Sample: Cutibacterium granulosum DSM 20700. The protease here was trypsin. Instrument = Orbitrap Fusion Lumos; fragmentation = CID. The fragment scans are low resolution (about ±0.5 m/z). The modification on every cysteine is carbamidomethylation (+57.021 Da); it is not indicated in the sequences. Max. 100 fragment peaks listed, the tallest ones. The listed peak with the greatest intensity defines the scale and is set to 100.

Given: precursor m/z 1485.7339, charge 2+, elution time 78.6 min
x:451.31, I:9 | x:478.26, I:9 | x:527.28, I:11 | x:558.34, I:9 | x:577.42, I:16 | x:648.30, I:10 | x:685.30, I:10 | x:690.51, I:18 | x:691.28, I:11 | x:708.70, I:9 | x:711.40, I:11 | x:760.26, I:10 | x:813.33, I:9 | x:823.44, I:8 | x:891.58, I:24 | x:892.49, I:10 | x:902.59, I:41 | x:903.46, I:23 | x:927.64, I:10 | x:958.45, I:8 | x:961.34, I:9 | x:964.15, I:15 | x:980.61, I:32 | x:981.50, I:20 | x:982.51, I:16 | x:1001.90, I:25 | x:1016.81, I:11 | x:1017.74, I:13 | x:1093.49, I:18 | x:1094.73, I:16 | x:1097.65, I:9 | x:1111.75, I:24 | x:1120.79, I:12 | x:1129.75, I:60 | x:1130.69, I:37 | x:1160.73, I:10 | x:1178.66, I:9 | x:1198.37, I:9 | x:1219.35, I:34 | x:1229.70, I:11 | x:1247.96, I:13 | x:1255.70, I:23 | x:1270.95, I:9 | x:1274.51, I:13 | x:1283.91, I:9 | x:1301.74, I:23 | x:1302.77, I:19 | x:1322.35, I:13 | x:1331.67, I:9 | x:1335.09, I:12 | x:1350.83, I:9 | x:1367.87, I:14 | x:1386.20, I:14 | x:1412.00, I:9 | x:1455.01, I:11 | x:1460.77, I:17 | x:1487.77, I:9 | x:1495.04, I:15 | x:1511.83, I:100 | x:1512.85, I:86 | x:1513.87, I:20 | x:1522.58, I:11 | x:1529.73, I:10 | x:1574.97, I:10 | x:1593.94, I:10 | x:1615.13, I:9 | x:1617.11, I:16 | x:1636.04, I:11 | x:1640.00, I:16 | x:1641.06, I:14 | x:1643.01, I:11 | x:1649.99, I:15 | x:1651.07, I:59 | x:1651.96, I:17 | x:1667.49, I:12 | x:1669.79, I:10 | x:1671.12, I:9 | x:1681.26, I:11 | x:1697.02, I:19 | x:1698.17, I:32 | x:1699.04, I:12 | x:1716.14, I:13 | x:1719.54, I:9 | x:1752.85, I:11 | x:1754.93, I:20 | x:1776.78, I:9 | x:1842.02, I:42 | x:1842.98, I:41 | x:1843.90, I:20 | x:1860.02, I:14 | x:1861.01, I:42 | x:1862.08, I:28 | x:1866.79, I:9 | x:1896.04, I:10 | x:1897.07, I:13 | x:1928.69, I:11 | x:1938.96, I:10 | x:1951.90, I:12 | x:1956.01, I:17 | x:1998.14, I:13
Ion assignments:
y4	478.26
y5	577.42
y6	690.51
b8	891.58
b8 iso1	892.49
y8	902.59
y8 iso1	903.46
y10-18 or b10	1111.75
y10	1129.75
y10 iso1	1130.69
y22^2	1219.35
y12	1301.74
y12 iso1	1302.77
b12	1331.67
y14	1511.83
y14 iso1	1512.85
y15	1640.00
y15 iso1	1641.06
y16	1697.02
b17	1842.02
b17 iso1	1842.98
y17	1860.02
Assignment: AEFADLMLGYYGKPIGDLNPDIVEMAK, probability 99%
Modified residues: none | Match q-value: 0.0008 | Organism: Cutibacterium granulosum | Neutral mass: 2969.453 Da